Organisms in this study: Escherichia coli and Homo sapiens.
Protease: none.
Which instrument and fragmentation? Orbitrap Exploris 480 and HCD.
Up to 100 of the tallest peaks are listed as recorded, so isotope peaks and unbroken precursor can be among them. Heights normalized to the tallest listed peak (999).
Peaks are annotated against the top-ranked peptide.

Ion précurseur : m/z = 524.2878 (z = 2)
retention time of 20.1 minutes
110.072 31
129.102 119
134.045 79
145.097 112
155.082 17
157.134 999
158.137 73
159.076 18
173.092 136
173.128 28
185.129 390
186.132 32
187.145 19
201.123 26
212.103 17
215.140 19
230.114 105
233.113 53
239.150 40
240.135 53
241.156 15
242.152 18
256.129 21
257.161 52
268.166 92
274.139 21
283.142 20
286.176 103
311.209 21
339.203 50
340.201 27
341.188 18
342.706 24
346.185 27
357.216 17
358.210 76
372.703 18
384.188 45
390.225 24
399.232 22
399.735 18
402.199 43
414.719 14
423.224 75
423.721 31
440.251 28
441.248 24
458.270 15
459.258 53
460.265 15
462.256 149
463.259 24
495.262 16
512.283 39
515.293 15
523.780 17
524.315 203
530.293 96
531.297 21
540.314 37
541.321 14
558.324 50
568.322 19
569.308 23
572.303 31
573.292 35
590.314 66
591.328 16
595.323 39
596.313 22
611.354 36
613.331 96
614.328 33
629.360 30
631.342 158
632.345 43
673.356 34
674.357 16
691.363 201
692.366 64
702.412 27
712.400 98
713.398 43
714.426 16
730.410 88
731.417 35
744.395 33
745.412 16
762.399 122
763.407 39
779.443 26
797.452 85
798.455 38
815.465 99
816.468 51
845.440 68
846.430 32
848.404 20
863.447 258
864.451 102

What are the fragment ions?
134.045 y1 +D; 233.113 y2 +V; 462.256 y4 +KT; 590.314 y5 +Q; 691.363 y6 +T; 346.185 y6^2; 762.399 y7 +A; 863.447 y8 +T; 185.129 b2 +AI; 286.176 b3 +T; 357.216 b4 +A; 815.465 b8; 572.303 y5-18; 573.292 y5-17; 673.356 y6-18; 744.395 y7-18; 845.440 y8-18; 423.224 y8-18^2; 268.166 b3-18; 339.203 b4-18; 440.251 b5-18; 797.452 b8-18; 399.232 b8-18^2; 157.134 a2; 145.097 int(TA-28); 155.082 int(TA-18); 173.092 int(TA); 173.128 int(TV-28); 187.145 int(IT-28); 201.123 int(TV); 212.103 int(TQ-18); 215.140 int(IT); 230.114 int(TQ); 256.129 int(TAT-18); 257.161 int(QK); 274.139 int(TAT); 340.201 int(TQK-18); 358.210 int(TQK); 402.199 int(TATQ); 459.258 int(TQKT); 158.137 a2 13C; 186.132 b2 13C; 399.735 b8-18^2 13C; 460.265 int(TQKT) 13C; 463.259 y4 13C; 674.357 y6-18 13C; 692.366 y6 13C; 763.407 y7 13C; 798.455 b8-18 13C; 816.468 b8 13C; 864.451 y8 13C

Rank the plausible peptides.
AITATQKTVD (confidence 99%)